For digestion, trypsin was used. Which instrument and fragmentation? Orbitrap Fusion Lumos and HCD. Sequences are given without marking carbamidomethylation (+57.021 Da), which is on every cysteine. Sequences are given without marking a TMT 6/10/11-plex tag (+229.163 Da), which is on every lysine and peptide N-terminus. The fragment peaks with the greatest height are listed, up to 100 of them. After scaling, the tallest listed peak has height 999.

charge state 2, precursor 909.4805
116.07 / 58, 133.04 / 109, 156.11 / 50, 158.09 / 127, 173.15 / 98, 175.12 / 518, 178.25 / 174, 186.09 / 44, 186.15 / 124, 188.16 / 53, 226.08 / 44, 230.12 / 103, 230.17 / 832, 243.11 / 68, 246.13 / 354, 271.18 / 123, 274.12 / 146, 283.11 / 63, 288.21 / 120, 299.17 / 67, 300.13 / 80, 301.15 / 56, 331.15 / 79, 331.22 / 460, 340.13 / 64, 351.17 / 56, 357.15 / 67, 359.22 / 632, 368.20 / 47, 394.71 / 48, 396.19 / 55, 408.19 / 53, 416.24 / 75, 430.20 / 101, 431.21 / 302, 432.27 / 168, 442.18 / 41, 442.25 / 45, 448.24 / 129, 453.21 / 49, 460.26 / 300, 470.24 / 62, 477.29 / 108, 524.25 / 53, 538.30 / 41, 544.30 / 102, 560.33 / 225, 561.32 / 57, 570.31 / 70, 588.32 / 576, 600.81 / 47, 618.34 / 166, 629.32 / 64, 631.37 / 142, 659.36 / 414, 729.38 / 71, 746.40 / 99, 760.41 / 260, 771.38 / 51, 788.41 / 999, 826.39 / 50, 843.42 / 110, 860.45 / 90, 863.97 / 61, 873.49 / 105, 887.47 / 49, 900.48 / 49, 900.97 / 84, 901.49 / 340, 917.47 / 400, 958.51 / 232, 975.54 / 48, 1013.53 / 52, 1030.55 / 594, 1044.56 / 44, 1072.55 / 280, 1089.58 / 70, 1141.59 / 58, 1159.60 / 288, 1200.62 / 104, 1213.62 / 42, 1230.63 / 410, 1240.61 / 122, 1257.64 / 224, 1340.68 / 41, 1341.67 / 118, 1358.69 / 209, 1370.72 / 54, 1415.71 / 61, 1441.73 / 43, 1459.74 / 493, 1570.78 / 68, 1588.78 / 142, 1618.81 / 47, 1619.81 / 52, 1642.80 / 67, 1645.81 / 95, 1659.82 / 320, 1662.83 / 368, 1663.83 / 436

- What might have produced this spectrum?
  * ETQAELGNQGICLR, probability 0.99

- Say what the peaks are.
  788.41 -> b5 | 230.17 -> tag ion | 359.22 -> b1 | 1030.55 -> y9 | 588.32 -> b3 | 175.12 -> y1 | 1459.74 -> y13 | 331.22 -> a1 | 659.36 -> b4 | 1230.63 -> y11 | 917.47 -> y8 | 246.13 -> int IC-CO | 901.49 -> b6 | 431.21 -> y3-NH3 | 460.26 -> b2 | 1159.60 -> y10 | 1072.55 -> b8 | 760.41 -> a5 | 958.51 -> b7 | 560.33 -> a3 | 1257.64 -> b10 | 1358.69 -> y12 | 432.27 -> a2 | 618.34 -> y5 | 274.12 -> int IC | 631.37 -> a4 | 448.24 -> y3 | 158.09 -> y1-NH3 | 271.18 -> y2-NH3 | 1240.61 -> b10-NH3 | 288.21 -> y2 | 1341.67 -> y12-NH3 | 843.42 -> y7-NH3 | 133.04 -> immonium C(cam) | 873.49 -> a6 | 1200.62 -> b9 | 230.12 -> int TQ | 544.30 -> y4-NH3 | 430.20 -> int TQAE | 746.40 -> y6 | 860.45 -> y7 | 900.97 -> precursor-NH3^2+ | 300.13 -> int GNQ | 331.15 -> int GIC | 729.38 -> y6-NH3 | 570.31 -> b3-H2O | 243.11 -> int NQ | 357.15 -> int GNQG | 299.17 -> int QGI | 1141.59 -> y10-H2O | 561.32 -> y4 | 301.15 -> int TQA | 1370.72 -> b11 | 1013.53 -> y9-NH3 | 771.38 -> b5-NH3 | 900.48 -> precursor-H2O^2+ | 442.25 -> b2-H2O | 1044.56 -> a8 | 186.09 -> int QG | 1441.73 -> y13-H2O | 1213.62 -> y11-NH3 | 1340.68 -> y12-H2O